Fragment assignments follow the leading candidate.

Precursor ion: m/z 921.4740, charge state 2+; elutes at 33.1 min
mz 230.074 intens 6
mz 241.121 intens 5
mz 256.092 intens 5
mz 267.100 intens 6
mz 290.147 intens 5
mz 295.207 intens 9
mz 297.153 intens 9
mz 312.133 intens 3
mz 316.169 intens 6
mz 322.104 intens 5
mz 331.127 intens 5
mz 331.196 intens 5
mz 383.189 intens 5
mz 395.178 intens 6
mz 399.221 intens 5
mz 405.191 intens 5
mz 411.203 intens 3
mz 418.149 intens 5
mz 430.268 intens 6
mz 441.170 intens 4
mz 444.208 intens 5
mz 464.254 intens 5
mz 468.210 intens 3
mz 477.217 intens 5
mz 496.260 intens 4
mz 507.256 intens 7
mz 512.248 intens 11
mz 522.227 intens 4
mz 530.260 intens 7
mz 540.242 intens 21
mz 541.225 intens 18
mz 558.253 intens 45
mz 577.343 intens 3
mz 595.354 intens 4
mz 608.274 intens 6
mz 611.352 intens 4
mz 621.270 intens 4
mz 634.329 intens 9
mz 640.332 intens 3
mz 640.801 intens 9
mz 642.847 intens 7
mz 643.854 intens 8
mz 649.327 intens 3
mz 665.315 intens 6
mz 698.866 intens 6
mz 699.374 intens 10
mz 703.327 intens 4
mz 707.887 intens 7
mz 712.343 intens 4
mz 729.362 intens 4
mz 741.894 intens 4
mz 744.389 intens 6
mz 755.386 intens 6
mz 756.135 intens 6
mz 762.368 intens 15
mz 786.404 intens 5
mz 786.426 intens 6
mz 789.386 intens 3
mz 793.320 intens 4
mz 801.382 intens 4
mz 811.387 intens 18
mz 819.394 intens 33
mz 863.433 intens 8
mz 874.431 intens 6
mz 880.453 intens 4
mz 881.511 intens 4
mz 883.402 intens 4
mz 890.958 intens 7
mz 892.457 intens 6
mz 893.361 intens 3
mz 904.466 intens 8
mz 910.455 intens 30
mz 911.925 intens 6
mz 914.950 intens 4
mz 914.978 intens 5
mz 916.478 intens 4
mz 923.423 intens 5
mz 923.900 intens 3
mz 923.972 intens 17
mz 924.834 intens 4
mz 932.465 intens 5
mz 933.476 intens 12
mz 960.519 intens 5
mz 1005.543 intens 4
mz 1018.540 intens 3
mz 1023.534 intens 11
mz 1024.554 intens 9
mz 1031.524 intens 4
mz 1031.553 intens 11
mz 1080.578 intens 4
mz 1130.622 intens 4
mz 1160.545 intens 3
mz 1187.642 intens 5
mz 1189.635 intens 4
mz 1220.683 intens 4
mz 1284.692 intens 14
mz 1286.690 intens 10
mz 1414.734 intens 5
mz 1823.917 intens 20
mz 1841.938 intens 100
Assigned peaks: y3 (405.191) | y5 (665.315) | y6 (762.368) | y7 (819.394) | y8 (932.465) | y9 (1031.553) | y10 (1130.622) | y11 (1187.642) | y12 (1284.692) | y12 2+ (642.847) | y15 2+ (786.404) | b6 (558.253) | b9 (811.387) | b10 (910.455) | b11 (1023.534) | b12 (1080.578) | y7-H2O (801.382) | y12-CH4SO (1220.683) | y12-NH3 2+ (634.329) | y13-NH3 2+ (698.866) | y17-NH3 2+ (863.433) | b5-H2O (411.203) | b6-H2O (540.242) | b6-NH3 (541.225) | b10-H2O (892.457) | b11-H2O (1005.543) | a6 (530.260) | precursor (1841.938)
Candidate: VGNGTEPGVVIGPM(+15.99)IEEK 99%
Molecular formula: C79H132N20O28S
Precursor mass error: +5.1 ppm
Matched intensity: 50%
Source protein: GabD, succinate-semialdehyde dehydrogenase (gabD, Q57BN6)
Location: 319-336
Organism: Brucella abortus

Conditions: Biological source: Brucella abortus. Sample conditions: material: cell lysate; extract: Strep-tag affinity pull-down of MpcA (MagStrep XT beads). The proteins had been digested by trypsin. Instrument: timsTOF Pro.